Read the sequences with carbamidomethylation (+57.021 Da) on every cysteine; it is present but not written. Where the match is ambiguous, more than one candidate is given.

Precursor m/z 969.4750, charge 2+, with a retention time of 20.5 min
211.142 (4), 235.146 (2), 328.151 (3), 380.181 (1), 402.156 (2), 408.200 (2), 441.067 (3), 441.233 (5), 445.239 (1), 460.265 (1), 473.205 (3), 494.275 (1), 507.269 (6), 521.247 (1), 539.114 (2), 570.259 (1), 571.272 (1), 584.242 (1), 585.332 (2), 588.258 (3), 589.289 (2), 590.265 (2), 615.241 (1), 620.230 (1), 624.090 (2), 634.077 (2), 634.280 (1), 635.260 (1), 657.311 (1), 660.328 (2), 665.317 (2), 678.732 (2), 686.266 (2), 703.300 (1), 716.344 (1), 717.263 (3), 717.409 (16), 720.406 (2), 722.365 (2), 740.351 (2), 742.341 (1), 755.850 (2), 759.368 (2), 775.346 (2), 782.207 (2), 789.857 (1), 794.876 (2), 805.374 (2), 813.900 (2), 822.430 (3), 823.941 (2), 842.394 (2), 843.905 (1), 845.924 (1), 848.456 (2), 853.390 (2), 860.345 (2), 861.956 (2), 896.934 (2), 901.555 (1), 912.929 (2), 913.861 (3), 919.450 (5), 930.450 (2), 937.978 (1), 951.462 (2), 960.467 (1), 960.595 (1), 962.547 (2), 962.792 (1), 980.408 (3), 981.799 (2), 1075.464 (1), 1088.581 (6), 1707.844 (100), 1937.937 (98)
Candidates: {"TEPIM(ox)DFEIEPIVSSSK": "90%"}
Modified residues: oxidation on M5
Calculated mass: 1936.9340 Da
Error: +0.8 ppm
Matched intensity: 67%
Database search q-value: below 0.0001
Taxon: Saccharomyces cerevisiae
Precursor neutral mass: 1936.935 Da
Order taken from the database: T1-E2, M5-D6, E8-E10, P11-I12, V13-K17
Labelled peaks: {"328.151": "b3", "441.233": "b4", "473.205": "int(PIM(ox)D)", "507.269": "y5", "570.259": "b5-H2O", "703.300": "b6", "717.409": "y7", "740.351": "y13-H2O++", "845.924": "y15-NH3++", "960.467": "p-H2O++", "1088.581": "y10", "1707.844": "y15", "1937.937": "p"}

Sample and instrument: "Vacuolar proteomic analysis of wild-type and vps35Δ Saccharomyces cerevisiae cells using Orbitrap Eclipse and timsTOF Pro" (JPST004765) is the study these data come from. The sample comes from Saccharomyces cerevisiae. Conditions of this sample: strain: BY4741; material: isolated vacuoles; genotype: wild type; time: stationary phase. Proteolytic enzyme: trypsin.